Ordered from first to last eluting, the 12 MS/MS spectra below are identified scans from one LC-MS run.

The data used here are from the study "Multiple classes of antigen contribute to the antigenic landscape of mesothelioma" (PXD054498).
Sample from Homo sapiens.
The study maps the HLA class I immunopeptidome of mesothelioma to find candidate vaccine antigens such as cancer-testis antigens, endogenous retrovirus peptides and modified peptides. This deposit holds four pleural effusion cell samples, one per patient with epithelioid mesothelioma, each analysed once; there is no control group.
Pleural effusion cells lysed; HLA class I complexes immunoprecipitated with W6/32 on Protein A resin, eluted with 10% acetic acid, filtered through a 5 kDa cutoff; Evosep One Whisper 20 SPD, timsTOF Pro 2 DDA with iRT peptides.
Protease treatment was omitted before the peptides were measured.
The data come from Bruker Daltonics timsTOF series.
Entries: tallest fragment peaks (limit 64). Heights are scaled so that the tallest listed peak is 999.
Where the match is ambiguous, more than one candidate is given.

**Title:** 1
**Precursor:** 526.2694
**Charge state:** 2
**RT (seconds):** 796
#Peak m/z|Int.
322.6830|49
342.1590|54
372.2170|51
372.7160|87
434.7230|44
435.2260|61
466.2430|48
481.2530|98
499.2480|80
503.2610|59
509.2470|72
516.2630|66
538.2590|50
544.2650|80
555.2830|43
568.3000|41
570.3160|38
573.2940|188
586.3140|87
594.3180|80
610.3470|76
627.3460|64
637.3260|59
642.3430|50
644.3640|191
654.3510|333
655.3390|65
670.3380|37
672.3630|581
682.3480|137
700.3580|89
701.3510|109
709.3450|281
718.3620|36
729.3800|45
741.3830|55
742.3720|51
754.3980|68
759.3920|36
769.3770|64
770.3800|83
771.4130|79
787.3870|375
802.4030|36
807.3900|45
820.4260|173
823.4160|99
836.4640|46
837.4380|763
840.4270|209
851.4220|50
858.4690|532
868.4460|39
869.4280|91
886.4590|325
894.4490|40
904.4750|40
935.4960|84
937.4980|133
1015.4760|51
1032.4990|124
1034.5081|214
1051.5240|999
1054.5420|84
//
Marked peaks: y5 594.3180 | y6 +D 709.3450 | y7 +K 837.4380 | b5 586.3140 | b6 +N 700.3580 | b7 +S 787.3870 | b8 +V 886.4590 | b5-H2O 568.3000 | b6-H2O 682.3480 | b7-H2O 769.3770 | b8-H2O 868.4460 | b8-NH3 869.4280 | b8-H2O++ 434.7230 | a6 672.3630 | a7 759.3920 | a8 858.4690 | precursor 1051.5240 | internal-KDK 372.2170
Putative peptide: DVKDKNSVF, probability 0.99
Backbone bonds with an ion: 7 of 8 | Observed mass: 1050.524 Da

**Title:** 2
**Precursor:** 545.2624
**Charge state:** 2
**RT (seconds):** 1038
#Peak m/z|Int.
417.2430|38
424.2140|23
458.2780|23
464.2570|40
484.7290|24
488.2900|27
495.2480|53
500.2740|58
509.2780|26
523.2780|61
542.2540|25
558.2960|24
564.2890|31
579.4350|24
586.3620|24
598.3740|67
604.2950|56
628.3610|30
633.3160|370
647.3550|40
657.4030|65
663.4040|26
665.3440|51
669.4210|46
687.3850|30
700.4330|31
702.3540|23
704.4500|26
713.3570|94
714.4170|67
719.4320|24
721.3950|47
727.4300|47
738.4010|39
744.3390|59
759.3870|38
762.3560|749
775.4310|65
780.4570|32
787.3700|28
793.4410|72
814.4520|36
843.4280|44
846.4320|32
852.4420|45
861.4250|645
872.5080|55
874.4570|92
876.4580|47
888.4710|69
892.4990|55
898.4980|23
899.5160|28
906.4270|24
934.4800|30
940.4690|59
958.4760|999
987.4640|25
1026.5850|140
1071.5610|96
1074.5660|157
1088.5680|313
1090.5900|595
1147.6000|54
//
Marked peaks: y3 +LER 417.2430 | y5 +SE 633.3160 | y6 +E 762.3560 | y7 +V 861.4250 | y8 +P 958.4760 | y8-H2O 940.4690
Putative peptide: MPVESELER, probability 0.99
Backbone bonds with an ion: 5 of 8 | Observed mass: 1088.510 Da

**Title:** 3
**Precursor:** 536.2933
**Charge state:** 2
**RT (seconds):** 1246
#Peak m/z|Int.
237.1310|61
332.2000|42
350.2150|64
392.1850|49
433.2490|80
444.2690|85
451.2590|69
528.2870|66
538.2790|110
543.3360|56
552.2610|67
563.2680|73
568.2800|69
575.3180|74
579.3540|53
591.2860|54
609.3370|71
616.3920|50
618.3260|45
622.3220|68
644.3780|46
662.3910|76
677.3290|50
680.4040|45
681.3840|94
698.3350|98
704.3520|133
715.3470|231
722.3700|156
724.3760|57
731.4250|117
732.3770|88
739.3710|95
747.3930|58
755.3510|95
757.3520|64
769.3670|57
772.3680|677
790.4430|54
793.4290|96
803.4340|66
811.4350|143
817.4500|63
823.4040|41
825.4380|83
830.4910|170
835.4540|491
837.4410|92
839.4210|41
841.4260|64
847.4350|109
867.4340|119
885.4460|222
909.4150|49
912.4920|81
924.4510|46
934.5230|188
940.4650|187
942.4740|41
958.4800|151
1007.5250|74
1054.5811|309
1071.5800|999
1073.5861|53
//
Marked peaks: y3 +MEL 392.1850 | y6 +TKT 722.3700 | y7 +I 835.4540 | y8 +V 934.5230 | b2 +HV 237.1310 | b3 +I 350.2150 | b4 +T 451.2590 | b5 +K 579.3540 | b6 +T 680.4040 | b7 +M 811.4350 | b8 +E 940.4650 | y6-H2O 704.3520 | y7-H2O 817.4500 | b3-H2O 332.2000 | b4-H2O 433.2490 | b6-H2O 662.3910 | b7-H2O 793.4290 | a8 912.4920 | precursor 1071.5800
Putative peptide: HVITKTMEL, probability 0.99
Backbone bonds with an ion: 8 of 8 | Observed mass: 1070.572 Da
Probable co-eluting peptide: DAIGPREQW [z=2] - y5 715.3470 | b7 739.3710 | y6 772.3680 | b8 867.4340 | y7 885.4460

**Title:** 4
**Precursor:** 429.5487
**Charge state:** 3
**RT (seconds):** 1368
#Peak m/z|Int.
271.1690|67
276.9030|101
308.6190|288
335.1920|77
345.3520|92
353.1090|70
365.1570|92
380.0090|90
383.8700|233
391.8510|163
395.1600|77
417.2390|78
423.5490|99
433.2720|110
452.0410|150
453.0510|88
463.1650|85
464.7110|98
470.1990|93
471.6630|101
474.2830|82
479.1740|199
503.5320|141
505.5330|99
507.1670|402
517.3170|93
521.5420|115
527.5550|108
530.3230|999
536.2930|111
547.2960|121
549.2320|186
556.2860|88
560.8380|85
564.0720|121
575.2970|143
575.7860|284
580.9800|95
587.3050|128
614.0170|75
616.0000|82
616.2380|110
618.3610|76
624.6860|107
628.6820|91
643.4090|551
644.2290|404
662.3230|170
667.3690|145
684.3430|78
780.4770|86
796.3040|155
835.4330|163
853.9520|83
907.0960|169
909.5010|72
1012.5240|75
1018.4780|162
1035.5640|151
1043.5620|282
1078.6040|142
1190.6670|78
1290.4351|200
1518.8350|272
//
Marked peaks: y3 +ERL 417.2390 | y4 +L 530.3230 | y5 +L 643.4090 | y6 +H 780.4770 | y7 +E 909.5010 | y8 +C 1012.5240 | y9++ +H 575.2970 | b4 507.1670 | b5 +H 644.2290 | y2-NH3 271.1690 | a4 479.1740 | a5 616.2380 | precursor-H2O+++ 423.5490
Putative peptide: HHCEHLLERL, probability 0.99
Backbone bonds with an ion: 7 of 9 | Observed mass: 1285.624 Da

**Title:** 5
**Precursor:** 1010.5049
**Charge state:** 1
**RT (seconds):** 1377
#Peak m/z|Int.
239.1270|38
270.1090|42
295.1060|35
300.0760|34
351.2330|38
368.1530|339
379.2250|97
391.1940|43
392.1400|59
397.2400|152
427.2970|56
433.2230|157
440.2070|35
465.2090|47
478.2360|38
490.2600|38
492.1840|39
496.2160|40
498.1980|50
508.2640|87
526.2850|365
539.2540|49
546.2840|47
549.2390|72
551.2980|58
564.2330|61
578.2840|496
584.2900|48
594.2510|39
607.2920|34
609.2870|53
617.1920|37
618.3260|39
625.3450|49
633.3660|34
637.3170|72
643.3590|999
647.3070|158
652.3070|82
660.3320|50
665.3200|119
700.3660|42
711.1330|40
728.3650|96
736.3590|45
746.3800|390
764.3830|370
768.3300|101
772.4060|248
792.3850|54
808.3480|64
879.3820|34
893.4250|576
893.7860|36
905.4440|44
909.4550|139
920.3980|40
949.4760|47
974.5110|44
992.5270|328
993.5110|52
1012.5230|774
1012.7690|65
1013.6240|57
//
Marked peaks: y4 433.2230 | y6 +PI 643.3590 | y7 +E 772.4060 | y8 +H 909.4550 | b3 +THE 368.1530 | b4 +P 465.2090 | b5 +I 578.2840 | b6 +S 665.3200 | b7 +V 764.3830 | b8 +E 893.4250 | y6-H2O 625.3450 | b6-H2O 647.3070 | b7-H2O 746.3800 | a6 637.3170 | internal-PISV 397.2400 | internal-PISVE 526.2850
Putative peptide: THEPISVEV, probability 0.99
Backbone bonds with an ion: 8 of 8 | Observed mass: 1009.498 Da

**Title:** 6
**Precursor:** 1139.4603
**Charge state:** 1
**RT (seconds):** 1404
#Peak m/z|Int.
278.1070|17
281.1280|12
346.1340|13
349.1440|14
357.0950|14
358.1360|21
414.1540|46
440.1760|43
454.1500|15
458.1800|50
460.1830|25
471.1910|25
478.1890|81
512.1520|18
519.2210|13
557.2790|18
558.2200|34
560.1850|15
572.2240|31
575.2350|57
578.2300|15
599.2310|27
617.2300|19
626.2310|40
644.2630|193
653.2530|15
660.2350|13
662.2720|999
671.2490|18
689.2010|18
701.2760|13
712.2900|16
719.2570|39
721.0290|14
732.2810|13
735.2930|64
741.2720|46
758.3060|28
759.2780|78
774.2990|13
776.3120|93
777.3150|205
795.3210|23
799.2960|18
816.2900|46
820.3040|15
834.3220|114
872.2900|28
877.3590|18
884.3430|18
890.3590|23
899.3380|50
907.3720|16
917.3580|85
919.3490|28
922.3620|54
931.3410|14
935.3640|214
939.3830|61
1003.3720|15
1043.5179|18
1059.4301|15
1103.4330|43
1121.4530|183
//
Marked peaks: y7 776.3120 | y8 +Y 939.3830 | b4 478.1890 | b5 +P 575.2350 | b6 +S 662.2720 | b8 +DG 834.3220 | b9 +T 935.3640 | y4-H2O 460.1830 | y7-H2O 758.3060 | y8-NH3 922.3620 | b5-NH3 558.2200 | b6-H2O 644.2630 | b7-H2O 759.2780 | b9-H2O 917.3580 | a9 907.3720 | precursor-H2O 1121.4530 | internal-YN 278.1070 | internal-AYN 349.1440 | internal-NPSD 414.1540 | internal-PSDGT 458.1800
Putative peptide: EAYNPSDGTW, probability 0.99
Backbone bonds with an ion: 7 of 9 | Observed mass: 1138.453 Da

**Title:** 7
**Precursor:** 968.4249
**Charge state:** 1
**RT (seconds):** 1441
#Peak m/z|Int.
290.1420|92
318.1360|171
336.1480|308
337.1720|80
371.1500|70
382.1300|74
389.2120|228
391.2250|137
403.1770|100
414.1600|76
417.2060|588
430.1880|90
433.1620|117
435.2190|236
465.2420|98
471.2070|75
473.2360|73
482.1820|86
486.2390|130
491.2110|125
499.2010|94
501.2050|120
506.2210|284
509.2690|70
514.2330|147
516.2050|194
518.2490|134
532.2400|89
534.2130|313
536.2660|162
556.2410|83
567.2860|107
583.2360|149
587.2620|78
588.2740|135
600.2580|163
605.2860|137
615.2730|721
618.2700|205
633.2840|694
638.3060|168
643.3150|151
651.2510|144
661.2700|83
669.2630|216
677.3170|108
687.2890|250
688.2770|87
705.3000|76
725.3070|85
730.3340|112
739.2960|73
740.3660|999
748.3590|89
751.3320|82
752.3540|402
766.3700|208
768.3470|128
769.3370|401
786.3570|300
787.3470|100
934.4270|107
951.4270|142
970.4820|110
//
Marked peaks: y3 +PGY 336.1480 | y4 +V 435.2190 | y7 +PGY 752.3540 | b4 371.1500 | b5 +Y 534.2130 | b6 +V 633.2840 | b7 +P 730.3340 | b8 +G 787.3470 | y3-H2O 318.1360 | y4-H2O 417.2060 | b5-H2O 516.2050 | b6-H2O 615.2730 | b8-H2O 769.3370 | a5 506.2210 | a6 605.2860
Putative peptide: DTPGYVPGY, probability 0.99
Backbone bonds with an ion: 6 of 8 | Observed mass: 967.418 Da

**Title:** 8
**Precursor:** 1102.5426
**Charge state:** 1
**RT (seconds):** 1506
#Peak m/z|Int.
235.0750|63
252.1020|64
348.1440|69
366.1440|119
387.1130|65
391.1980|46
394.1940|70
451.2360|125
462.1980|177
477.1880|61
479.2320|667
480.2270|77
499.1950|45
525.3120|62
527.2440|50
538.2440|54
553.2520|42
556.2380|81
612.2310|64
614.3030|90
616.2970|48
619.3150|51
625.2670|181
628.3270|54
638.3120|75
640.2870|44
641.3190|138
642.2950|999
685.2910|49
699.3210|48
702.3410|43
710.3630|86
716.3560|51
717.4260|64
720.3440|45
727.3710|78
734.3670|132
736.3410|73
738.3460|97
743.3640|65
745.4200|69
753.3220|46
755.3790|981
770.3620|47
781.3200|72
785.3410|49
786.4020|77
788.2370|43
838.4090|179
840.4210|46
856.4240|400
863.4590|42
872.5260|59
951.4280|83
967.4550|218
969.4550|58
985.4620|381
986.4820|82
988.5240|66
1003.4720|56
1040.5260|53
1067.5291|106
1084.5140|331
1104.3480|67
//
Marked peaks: b2 +NH 252.1020 | b3 +N 366.1440 | b4 +I 479.2320 | b5 +Y 642.2950 | b6 +I 755.3790 | b7 +T 856.4240 | b8 +E 985.4620 | b4-NH3 462.1980 | b5-NH3 625.2670 | b6-NH3 738.3460 | b7-H2O 838.4090 | b8-H2O 967.4550 | a4 451.2360 | a5 614.3030 | precursor-H2O 1084.5140 | internal-NIY 391.1980 | b4 13C 480.2270 | b8 13C 986.4820
Putative peptide: NHNIYITEV, probability 0.99
Backbone bonds with an ion: 7 of 8 | Observed mass: 1101.535 Da

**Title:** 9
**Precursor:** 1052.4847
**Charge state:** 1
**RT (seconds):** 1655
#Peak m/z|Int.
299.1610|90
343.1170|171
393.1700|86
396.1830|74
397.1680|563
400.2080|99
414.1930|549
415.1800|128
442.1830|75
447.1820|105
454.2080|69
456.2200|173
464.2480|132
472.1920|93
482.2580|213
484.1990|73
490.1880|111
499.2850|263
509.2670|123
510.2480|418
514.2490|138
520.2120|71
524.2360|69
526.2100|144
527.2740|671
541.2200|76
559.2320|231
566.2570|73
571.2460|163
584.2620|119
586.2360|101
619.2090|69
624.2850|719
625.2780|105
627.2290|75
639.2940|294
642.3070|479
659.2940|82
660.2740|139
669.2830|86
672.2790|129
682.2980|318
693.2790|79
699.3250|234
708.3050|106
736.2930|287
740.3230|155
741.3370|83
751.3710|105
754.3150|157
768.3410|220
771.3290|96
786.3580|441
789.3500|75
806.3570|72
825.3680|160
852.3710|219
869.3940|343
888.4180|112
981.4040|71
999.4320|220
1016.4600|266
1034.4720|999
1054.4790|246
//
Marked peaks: y5 526.2100 | y6 +I 639.2940 | y7 +D 754.3150 | y8 +A 825.3680 | b3 +QVA 299.1610 | b4 +D 414.1930 | b5 +I 527.2740 | b6 +D 642.3070 | b7 +G 699.3250 | b8 +S 786.3580 | y4-H2O 393.1700 | y7-H2O 736.2930 | b5-H2O 509.2670 | b5-NH3 510.2480 | b6-H2O 624.2850 | b6-NH3 625.2780 | b7-NH3 682.2980 | b8-H2O 768.3410 | b9-H2O 869.3940 | a5 499.2850 | precursor-H2O 1034.4720 | internal-ADID 415.1800
Putative peptide: QVADIDGSTF, probability 0.99
Backbone bonds with an ion: 7 of 9 | Observed mass: 1051.477 Da

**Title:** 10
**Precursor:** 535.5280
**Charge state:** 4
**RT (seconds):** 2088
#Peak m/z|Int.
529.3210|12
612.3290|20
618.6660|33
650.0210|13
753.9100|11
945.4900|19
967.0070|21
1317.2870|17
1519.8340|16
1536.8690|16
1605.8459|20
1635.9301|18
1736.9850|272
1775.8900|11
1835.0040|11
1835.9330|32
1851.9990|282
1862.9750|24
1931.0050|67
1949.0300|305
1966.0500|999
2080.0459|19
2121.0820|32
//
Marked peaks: y12 1536.8690 | y13 +V 1635.9301 | y14 +T 1736.9850 | y15 +D 1851.9990 | y16 +N 1966.0500 | y12-NH3 1519.8340 | y16-NH3 1949.0300
Putative peptide: [Acetyl]-MNDTVTIRTRKFMTNRL, probability 0.90
Backbone bonds with an ion: 5 of 16 | Observed mass: 2138.083 Da

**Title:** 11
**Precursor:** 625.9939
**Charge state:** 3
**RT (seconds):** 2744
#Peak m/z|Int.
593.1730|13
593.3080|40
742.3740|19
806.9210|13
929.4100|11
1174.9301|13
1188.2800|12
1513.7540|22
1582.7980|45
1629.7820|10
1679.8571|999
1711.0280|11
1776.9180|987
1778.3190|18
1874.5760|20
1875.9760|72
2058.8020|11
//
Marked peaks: y7 929.4100 | y11++ 742.3740 | y12 +V 1582.7980 | y13 +P 1679.8571 | y14 +P 1776.9180 | precursor 1875.9760
Putative peptide: VPPVVRWLNEQRYYG, probability 0.90
Backbone bonds with an ion: 5 of 14 | Observed mass: 1874.960 Da

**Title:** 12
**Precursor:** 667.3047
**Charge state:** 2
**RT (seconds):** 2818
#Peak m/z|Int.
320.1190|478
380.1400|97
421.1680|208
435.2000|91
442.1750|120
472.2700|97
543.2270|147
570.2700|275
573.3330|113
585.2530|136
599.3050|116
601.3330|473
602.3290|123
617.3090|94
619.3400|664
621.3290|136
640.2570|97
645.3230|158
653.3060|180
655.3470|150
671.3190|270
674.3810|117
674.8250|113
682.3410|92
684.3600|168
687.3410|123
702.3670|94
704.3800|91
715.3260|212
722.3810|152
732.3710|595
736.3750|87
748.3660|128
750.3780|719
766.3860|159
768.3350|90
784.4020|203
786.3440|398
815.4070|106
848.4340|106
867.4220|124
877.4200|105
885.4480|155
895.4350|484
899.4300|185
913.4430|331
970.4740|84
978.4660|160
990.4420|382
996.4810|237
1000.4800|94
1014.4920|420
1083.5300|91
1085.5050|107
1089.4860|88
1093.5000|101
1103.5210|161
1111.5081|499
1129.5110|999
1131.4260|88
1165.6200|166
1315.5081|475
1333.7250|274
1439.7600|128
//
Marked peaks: y2 +DW 320.1190 | y3 +T 421.1680 | y7 990.4420 | y8 +I 1103.5210 | b4 472.2700 | b5 +F 619.3400 | b6 +M 750.3780 | b7 +Y 913.4430 | b8 +T 1014.4920 | b9 +D 1129.5110 | y8-H2O 1085.5050 | b5-H2O 601.3330 | b6-H2O 732.3710 | b7-H2O 895.4350 | b8-H2O 996.4810 | b9-H2O 1111.5081 | a6 722.3810 | a7 885.4480 | internal-YTD 380.1400 | internal-FMY 442.1750 | internal-FMYT 543.2270 | internal-KFMY 570.2700 | b5-H2O 13C 602.3290
Putative peptide: ETIKFMYTDW, probability 0.99
Backbone bonds with an ion: 8 of 9 | Observed mass: 1332.595 Da